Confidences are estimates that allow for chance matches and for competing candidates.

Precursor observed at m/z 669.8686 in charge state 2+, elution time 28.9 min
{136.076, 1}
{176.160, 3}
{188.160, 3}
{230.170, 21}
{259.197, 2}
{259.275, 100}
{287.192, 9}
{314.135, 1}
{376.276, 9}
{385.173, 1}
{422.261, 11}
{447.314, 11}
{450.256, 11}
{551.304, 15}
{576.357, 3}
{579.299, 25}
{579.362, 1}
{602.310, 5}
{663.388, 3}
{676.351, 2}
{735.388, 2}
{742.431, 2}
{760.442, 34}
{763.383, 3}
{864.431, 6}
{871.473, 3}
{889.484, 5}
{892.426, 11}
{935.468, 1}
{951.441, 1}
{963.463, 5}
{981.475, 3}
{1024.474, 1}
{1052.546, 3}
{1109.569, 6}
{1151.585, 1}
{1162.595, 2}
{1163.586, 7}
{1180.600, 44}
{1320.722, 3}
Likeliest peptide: [TMT6plex]-GYEPSEAK[TMT6plex]
Estimated probability: 0.99
Chemical formula: C54[13C]8H97N11[15N]2O19 | Calculated mass: 1337.7233 Da | Error: -0.5 ppm | Intensity explained: 53% | Bond coverage: 7 of 7 | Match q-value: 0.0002 | Protein match: 5-methyltetrahydropteroyltriglutamate--homocysteine methyltransferase (metE, P80877) | Precursor neutral mass: 1337.723 Da | Order not shown by the fragments: none
Marked peaks:
760.44 y5
579.30 b3
230.17 cleaved tag
551.30 a3
450.26 b2
447.31 y2
422.26 a2
892.43 b6
376.28 y1
287.19 b1
864.43 a6
889.48 y6
963.46 b7
1052.55 y7
576.36 y3
763.38 b5
871.47 y6-H2O
663.39 y4
259.20 a1
676.35 b4
735.39 a5
742.43 y5-H2O
136.08 imm(Y)
935.47 a7
385.17 internal PSEA
314.14 internal EPS

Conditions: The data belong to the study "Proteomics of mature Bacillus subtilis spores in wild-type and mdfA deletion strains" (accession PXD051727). Sample: Bacillus subtilis PY79. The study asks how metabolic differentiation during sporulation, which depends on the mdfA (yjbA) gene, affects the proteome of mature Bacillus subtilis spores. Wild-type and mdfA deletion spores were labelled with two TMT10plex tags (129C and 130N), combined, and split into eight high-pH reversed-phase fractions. Conditions of this sample: strain: PY79; material: mature spores; extract: high pH reversed-phase peptide fraction; fraction: 2. Peptides were produced with trypsin as the protease. The peptides were measured on Orbitrap Fusion.